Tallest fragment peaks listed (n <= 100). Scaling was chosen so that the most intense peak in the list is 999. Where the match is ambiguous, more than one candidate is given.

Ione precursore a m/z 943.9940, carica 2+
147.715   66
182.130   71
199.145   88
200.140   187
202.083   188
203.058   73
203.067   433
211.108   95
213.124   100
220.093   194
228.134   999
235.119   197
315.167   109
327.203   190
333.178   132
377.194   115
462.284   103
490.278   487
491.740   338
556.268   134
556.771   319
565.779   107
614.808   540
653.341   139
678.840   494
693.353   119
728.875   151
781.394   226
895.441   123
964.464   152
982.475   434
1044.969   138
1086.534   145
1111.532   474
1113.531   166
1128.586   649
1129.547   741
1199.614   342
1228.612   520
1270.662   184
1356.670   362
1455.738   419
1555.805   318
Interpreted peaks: y2 +NS = 220.093 | y3 +L = 333.178 | b4 = 377.194 | b5 +I = 490.278 | b6 +Y = 653.341 | b7 +Q = 781.394 | b8 +N = 895.441 | b9 +S = 982.475 | b9^2 = 491.740 | b10 +F = 1129.547 | b11 +V = 1228.612 | b11^2 = 614.808 | b12 +Q = 1356.670 | b12^2 = 678.840 | b13 +V = 1455.738 | y2-H2O = 202.083 | y2-NH3 = 203.067 | y3-H2O = 315.167 | b9-H2O = 964.464 | b10-H2O = 1111.532 | b10-H2O^2 = 556.268 | a5 = 462.284 | int(VV) = 199.145 | int(VQ-CO) = 200.140 | int(VQ) = 228.134 | int(PH) = 235.119 | int(VQV) = 327.203
Candidate: AAPHIYQNSFVQVVLNS
Match probability: 99%
Mods: none
Chemical formula: C86H131N23O25
Theoretical neutral mass: 1885.9686 Da
Error: +2.5 ppm
Share of listed intensity explained: 74%
Organism: Mus musculus

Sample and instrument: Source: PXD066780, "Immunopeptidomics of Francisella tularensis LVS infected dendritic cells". Peptides analyzed as is, no protease digest. Spectra were acquired on Q Exactive.